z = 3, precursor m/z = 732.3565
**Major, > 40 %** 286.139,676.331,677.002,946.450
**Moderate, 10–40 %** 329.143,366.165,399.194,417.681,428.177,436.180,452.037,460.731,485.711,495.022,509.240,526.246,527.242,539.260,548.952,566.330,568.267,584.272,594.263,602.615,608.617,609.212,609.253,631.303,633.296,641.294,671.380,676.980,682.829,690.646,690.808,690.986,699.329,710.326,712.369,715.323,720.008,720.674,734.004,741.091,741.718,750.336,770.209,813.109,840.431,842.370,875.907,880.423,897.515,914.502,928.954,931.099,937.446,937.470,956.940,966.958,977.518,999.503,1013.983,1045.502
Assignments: 897.52 y8 | 842.37 b7 | 875.91 b15++ | 1045.50 b18++ +PLE
Suggested sequence: QEQAQEQAQEQVQPKPLES - 0.60; else something unlisted - 0.40

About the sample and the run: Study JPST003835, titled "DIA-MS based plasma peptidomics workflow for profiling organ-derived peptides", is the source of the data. Sample from Mus musculus. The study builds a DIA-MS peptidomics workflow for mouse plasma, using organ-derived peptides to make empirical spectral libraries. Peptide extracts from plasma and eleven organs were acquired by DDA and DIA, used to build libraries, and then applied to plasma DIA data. Recorded for this sample: material: plasma; extract: endogenous peptide extract. The peptides were measured without protease digestion. Source instrument: timsTOF HT.